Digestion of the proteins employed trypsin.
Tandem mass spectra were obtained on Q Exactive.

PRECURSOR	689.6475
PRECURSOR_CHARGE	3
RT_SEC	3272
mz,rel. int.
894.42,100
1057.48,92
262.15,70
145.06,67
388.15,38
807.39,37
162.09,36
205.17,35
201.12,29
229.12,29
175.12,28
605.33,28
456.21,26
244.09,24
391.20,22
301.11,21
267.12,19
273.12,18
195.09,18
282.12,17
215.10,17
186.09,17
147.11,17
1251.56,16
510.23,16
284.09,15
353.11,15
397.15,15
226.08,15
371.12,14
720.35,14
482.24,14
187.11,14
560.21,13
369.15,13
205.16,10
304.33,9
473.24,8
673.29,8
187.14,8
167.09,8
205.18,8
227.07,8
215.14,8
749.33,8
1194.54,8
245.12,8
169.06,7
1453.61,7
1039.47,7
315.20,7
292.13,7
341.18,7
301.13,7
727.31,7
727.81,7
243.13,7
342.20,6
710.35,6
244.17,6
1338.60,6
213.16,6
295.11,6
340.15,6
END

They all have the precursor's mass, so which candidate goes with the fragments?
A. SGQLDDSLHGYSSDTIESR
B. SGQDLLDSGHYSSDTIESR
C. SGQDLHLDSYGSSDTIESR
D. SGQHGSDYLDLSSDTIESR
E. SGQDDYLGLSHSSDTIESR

Answer: B

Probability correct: 0.99
Explained peaks: b2 (145.06), internal GH-CO (167.09), y1 (175.12), internal GQ (186.09), internal TI-CO (187.14), internal GH (195.09), internal DL-CO (201.12), internal TI (215.14), internal DL (229.12), internal IE (243.13), internal QD (244.09), a3 (245.12), y2 (262.15), b3 (273.12), internal SGH (282.12), internal GQD (301.11), internal HY (301.13), internal DLL (342.20), b4-NH3 (371.12), b4 (388.15), y3 (391.20), internal DSGH (397.15), y5 (605.33), y6 (720.35), y13^2+ (727.31), y13^2+ isotope (727.81), y7 (807.39), y8 (894.42), y9-H2O (1039.47), y9 (1057.48), y10 (1194.54), y11 (1251.56), y12 (1338.60), y13 (1453.61)